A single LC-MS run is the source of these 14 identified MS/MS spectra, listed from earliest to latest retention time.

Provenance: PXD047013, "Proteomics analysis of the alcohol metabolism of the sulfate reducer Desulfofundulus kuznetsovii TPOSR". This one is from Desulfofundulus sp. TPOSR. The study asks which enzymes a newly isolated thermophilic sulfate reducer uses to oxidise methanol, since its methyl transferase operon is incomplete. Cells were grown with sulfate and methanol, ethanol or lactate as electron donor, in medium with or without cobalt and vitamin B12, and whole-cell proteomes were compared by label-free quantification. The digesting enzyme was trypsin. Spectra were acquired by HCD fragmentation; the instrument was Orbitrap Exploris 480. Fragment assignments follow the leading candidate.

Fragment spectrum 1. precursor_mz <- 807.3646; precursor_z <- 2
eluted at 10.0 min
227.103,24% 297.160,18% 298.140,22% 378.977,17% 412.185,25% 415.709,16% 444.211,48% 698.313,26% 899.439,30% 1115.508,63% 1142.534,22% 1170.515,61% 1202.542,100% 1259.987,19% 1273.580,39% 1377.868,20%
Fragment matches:
y4 444.211
y9 899.439
y11 +SE 1115.508
y12 +S 1202.542
y13 +A 1273.580
b5 412.185
b13 1170.515
b15²⁺ +PQ 698.313
internal PE 227.103
internal PEA 298.140
Best candidate: GGPEASSEGGRNAPQAE
Posterior probability: 0.90
Next best: nothing close
Backbone bonds with an ion: 6 of 16 | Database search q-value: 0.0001

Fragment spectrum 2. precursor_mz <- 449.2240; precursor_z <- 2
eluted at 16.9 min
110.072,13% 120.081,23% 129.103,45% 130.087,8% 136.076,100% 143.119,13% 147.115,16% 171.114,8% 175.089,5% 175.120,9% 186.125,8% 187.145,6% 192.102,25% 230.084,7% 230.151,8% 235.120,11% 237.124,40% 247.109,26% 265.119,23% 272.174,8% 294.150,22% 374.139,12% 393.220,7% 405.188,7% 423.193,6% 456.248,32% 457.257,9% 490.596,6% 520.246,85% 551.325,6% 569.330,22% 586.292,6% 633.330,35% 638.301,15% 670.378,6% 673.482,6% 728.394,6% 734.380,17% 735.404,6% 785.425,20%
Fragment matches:
y1 +K 147.115
y2 +M[Oxidation] 294.150
y3 +E 423.193
y4 +P 520.246
y5 +L 633.330
y6 +T 734.380
b2 +YT 265.119
y1-H2O 129.103
y1-NH3 130.087
y2-CH4SO 230.151
y4-CH4SO 456.248
y5-CH4SO 569.330
y6-CH4SO 670.378
b2-H2O 247.109
b5-H2O 586.292
a2 237.124
internal PEM[Oxidation] 374.139
Y immonium 136.076
Best candidate: YTLPEM[Oxidation]K
Posterior probability: 0.99
Next best: nothing close
Backbone bonds with an ion: 6 of 6 | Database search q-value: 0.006

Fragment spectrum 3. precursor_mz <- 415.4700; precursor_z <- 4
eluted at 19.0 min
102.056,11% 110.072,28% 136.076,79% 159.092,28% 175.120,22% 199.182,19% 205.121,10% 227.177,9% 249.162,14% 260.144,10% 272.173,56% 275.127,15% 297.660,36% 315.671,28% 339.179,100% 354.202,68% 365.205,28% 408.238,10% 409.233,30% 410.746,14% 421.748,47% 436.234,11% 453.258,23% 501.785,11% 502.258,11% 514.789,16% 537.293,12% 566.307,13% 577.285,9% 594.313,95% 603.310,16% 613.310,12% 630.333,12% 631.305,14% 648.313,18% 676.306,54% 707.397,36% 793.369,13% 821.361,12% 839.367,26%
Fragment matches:
y1 +R 175.120
y5 630.333
y5²⁺ 315.671
y6²⁺ +V 365.205
y7²⁺ +I 421.748
y8²⁺ +W 514.789
b2 +HH 275.127
b4 +LN 502.258
b5 +E 631.305
y5-NH3 613.310
E immonium 102.056
H immonium 110.072
W immonium 159.092
Best candidate: HHLNEWIVPSRDR
Posterior probability: 0.99
Next best: nothing close
Backbone bonds with an ion: 7 of 12 | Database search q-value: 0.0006

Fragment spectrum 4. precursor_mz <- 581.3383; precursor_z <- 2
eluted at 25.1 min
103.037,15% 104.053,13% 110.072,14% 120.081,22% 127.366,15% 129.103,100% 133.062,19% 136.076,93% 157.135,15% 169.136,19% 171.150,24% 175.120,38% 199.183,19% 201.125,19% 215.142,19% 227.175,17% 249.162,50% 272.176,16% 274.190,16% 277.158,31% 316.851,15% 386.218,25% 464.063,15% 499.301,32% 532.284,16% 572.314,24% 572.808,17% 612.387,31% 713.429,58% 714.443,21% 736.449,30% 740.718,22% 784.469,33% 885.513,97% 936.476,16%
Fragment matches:
y1 +R 175.120
y3 +PN 386.218
y4 +I 499.301
y5 +I 612.387
y6 +T 713.429
y7 +A 784.469
y8 +T 885.513
b2 +IY 277.158
b5-H2O 532.284
a2 249.162
internal II-CO 199.183
internal TI 215.142
internal II 227.175
Y immonium 136.076
Best candidate: IYTATIIPNR
Posterior probability: 0.99
Next best: nothing close
Backbone bonds with an ion: 7 of 9 | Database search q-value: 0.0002

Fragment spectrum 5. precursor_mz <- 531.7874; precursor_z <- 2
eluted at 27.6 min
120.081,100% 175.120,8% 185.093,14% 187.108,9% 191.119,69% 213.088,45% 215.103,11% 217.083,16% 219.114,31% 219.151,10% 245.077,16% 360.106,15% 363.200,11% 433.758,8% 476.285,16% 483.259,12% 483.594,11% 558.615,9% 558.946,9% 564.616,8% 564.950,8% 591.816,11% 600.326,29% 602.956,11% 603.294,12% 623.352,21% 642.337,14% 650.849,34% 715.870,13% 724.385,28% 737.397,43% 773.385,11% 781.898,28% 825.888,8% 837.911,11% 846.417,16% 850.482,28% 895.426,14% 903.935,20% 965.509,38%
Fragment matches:
y1 +R 175.120
y3 +ST 363.200
y4 +I 476.285
y5 +F 623.352
y6 +N 737.397
y7 +I 850.482
y8 +D 965.509
y8²⁺ 483.259
b2 +PD 213.088
a2 185.093
F immonium 120.081
Best candidate: PDINFISTR
Posterior probability: 0.99
Next best: nothing close
Backbone bonds with an ion: 7 of 8 | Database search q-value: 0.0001

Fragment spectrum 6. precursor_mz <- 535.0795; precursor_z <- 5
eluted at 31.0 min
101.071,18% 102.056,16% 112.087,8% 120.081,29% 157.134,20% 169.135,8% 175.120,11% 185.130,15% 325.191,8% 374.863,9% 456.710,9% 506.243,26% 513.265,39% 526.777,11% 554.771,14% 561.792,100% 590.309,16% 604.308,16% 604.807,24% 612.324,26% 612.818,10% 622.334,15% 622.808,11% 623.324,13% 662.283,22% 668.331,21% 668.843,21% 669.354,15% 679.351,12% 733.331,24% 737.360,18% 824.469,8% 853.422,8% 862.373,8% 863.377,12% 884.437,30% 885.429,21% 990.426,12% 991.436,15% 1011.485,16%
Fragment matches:
y1 +R 175.120
y8²⁺ 513.265
y9²⁺ +P 561.792
y9³⁺ 374.863
y10²⁺ +T 612.324
b8²⁺ 456.710
b9 +V 1011.485
b9²⁺ 506.243
b10²⁺ +P 554.771
b11²⁺ +V 604.308
b12²⁺ +Q 668.331
Q immonium 101.071
R-NH3 immonium 112.087
F immonium 120.081
Best candidate: TFHNAFHGVPVQITPAMLDTYRR
Posterior probability: 0.90
Next best: nothing close
Backbone bonds with an ion: 9 of 22 | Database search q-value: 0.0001

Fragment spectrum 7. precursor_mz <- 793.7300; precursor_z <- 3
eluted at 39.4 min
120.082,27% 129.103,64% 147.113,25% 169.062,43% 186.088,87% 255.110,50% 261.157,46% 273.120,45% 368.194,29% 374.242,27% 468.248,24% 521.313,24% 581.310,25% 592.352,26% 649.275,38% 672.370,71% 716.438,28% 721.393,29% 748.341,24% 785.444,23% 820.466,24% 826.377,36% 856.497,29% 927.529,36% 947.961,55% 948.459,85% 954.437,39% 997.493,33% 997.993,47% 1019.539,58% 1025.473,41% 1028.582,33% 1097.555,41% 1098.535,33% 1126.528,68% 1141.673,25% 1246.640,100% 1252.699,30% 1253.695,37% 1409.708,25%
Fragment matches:
y1 +K 147.113
y2 +N 261.157
y3 +I 374.242
y4 +F 521.313
y5 +A 592.352
y6 +E 721.393
y7 +V 820.466
y11 1246.640
y12 +Y 1409.708
y16²⁺ 947.961
y17²⁺ +V 997.493
y19²⁺ +SL 1097.555
b2 +GQ 186.088
b3 +S 273.120
y1-H2O 129.103
b2-NH3 169.062
b3-H2O 255.110
b4-H2O 368.194
b5-NH3 468.248
F immonium 120.082
y16²⁺ iso1 948.459
y17²⁺ iso1 997.993
Best candidate: GQSLVGYQHYPDDVVEAFINK
Posterior probability: 0.99
Next best: nothing close
Backbone bonds with an ion: 13 of 20 | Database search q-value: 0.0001
Another precursor seems to contribute: VKVELFPGGTLLTAQNMYDGVK/3 at m/z 794.10, with b6 716.438, y7 826.377, y8 954.437, y9 1025.473, b10 1028.582, y10 1126.528, b11 1141.673

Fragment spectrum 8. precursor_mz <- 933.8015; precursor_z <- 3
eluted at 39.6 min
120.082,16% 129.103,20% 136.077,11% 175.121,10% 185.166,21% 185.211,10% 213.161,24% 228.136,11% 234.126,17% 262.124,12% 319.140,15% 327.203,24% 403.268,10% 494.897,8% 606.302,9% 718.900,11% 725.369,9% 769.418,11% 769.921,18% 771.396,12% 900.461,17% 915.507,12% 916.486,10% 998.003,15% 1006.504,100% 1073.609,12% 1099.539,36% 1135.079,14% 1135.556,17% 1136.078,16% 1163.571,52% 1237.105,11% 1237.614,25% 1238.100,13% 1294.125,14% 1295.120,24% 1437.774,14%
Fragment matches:
y1 +R 175.121
y10 1073.609
y13²⁺ +PEH 718.900
y14²⁺ +T 769.418
y16²⁺ +FD 900.461
y18²⁺ +PD 1006.504
y20²⁺ +GE 1099.539
y22²⁺ +GA 1163.571
y23²⁺ +F 1237.105
y24²⁺ +N 1294.125
b2 +VI 213.161
b3 +N 327.203
y18-NH3²⁺ 998.003
a2 185.166
internal IN 228.136
internal NFG 319.140
F immonium 120.082
y14²⁺ iso1 769.921
y23²⁺ iso1 1237.614
Best candidate: VINFGAGEPDFDTPEHIKEAAMAAIR
Posterior probability: 0.90
Next best: nothing close
Backbone bonds with an ion: 10 of 25 | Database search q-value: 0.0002

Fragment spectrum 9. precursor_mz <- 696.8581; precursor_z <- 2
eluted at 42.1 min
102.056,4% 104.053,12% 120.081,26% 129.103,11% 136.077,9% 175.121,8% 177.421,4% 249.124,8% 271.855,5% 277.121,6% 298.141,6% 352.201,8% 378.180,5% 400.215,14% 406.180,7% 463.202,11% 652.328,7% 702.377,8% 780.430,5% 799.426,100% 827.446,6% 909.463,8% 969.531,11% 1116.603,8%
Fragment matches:
y1 +R 175.121
y7 702.377
y8 +P 799.426
y8²⁺ 400.215
y10 +GL 969.531
y11 +F 1116.603
b2 +EF 277.121
b3-H2O 406.180
b4-H2O 463.202
a1 102.056
a2 249.124
F immonium 120.081
Best candidate: EFFGLPGAGGVWR
Posterior probability: 0.90
Next best: nothing close
Backbone bonds with an ion: 5 of 12 | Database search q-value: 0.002

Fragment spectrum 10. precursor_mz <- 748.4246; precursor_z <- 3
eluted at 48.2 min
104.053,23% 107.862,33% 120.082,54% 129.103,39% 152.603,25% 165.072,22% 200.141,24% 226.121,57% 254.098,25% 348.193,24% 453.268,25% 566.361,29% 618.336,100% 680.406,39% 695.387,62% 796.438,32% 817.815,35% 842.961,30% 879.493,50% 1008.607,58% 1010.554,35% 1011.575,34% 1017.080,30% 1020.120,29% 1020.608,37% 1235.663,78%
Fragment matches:
y6 695.387
y6²⁺ 348.193
y8 +AL 879.493
y9 +M 1010.554
y11 +PQ 1235.663
y11²⁺ 618.336
y18²⁺ 1017.080
b4 453.268
b5 +L 566.361
b9 1008.607
y1-H2O 129.103
internal PQ 226.121
M immonium 104.053
F immonium 120.082
Best candidate: IPLELLTEVPQMALTSGFRK
Posterior probability: 0.90
Next best: nothing close
Backbone bonds with an ion: 7 of 19 | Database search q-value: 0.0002

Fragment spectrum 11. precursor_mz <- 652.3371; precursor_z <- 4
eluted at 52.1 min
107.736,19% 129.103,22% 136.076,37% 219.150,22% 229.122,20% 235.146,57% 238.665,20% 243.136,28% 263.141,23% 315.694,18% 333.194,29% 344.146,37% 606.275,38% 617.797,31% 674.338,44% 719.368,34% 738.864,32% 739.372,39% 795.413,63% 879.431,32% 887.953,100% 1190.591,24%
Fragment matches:
y2 +WK 333.194
y10²⁺ 617.797
y11²⁺ +L 674.338
y12²⁺ +E 738.864
y13²⁺ +L 795.413
y15²⁺ +GQ 887.953
b2 +YV 263.141
b5 +VED 606.275
b6 +L 719.368
y1-H2O 129.103
y15-NH3²⁺ 879.431
a2 235.146
internal LE 243.136
internal VED 344.146
Y immonium 136.076
y12²⁺ iso1 739.372
Best candidate: YVVEDLLGQLELSFKDGETHWK
Posterior probability: 0.90
Next best: nothing close
Backbone bonds with an ion: 9 of 21 | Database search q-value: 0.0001

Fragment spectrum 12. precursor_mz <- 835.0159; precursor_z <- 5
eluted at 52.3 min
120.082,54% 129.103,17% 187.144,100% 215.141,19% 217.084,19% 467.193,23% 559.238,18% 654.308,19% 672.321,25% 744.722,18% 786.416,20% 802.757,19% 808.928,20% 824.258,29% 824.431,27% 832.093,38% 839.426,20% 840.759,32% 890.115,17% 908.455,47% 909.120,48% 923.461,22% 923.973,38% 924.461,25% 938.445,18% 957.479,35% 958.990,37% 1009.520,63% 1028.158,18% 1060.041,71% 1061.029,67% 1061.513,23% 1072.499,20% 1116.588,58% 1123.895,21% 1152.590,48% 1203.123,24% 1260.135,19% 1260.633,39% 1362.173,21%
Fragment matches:
y8 938.445
y16²⁺ 923.461
y17²⁺ +A 958.990
y18²⁺ +T 1009.520
y19²⁺ +T 1060.041
y20²⁺ +L 1116.588
y20³⁺ 744.722
y23²⁺ +DTA 1260.135
y25²⁺ +GF 1362.173
y25³⁺ 908.455
b2 +TI 215.141
b5 +DND 559.238
b6 +L 672.321
b9 +LAT 957.479
b10 +D 1072.499
b6-H2O 654.308
b8-NH3 839.426
a2 187.144
internal TD 217.084
internal FGFD 467.193
F immonium 120.082
y23²⁺ iso1 1260.633
Best candidate: TIDNDLLATDQTFGFDTALTTATEALDKLHTTAESHHR
Posterior probability: 0.90
Next best: nothing close
Backbone bonds with an ion: 13 of 37 | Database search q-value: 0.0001

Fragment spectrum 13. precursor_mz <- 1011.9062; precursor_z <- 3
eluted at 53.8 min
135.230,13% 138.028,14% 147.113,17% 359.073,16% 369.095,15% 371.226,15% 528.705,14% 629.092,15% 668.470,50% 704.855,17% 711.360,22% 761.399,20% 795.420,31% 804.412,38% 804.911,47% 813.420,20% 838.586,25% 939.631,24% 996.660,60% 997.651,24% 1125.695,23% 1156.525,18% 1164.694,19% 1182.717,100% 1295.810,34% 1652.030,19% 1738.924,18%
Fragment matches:
y1 +K 147.113
y6 668.470
y8 +GL 838.586
y9 +T 939.631
y10 +G 996.660
y11 +E 1125.695
y12 +G 1182.717
y13 +I 1295.810
b4 371.226
b15²⁺ 813.420
b16 +L 1738.924
y12-H2O 1164.694
b13-H2O²⁺ 711.360
b14-NH3²⁺ 761.399
b15-H2O²⁺ 804.412
b15-NH3²⁺ 804.911
Best candidate: LGLSSGEFLDRYTVSLIGEGTGLPVVLLK
Posterior probability: 0.90
Next best: nothing close
Backbone bonds with an ion: 10 of 28 | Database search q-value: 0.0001

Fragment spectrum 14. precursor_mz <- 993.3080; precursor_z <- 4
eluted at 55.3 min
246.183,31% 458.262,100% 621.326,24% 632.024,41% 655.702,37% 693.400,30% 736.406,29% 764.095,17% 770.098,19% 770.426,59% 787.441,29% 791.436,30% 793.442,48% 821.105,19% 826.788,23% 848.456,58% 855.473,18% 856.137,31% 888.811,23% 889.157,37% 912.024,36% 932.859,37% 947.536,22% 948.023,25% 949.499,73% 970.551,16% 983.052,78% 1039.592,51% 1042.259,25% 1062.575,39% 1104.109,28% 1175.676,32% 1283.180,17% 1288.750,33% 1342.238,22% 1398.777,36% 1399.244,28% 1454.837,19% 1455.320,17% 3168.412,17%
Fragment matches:
y2 +VK 246.183
y4 +PD 458.262
y5 +Y 621.326
y7 +GL 791.436
y8 +G 848.456
y9 +T 949.499
y10 +L 1062.575
y11 +I 1175.676
y12 +L 1288.750
b15²⁺ 770.426
b17²⁺ +VA 855.473
b18²⁺ +L 912.024
b19²⁺ +A 947.536
b19³⁺ 632.024
b20²⁺ +A 983.052
b20³⁺ 655.702
b21²⁺ +L 1039.592
b21³⁺ 693.400
b22²⁺ +E 1104.109
b22³⁺ 736.406
b23³⁺ +T 770.098
b29²⁺ 1454.837
b26-H2O²⁺ 1283.180
Best candidate: RTADKAVILGGDRADVALAALETSTSVLILTGGLYPDVK
Posterior probability: 0.90
Next best: nothing close
Backbone bonds with an ion: 17 of 38 | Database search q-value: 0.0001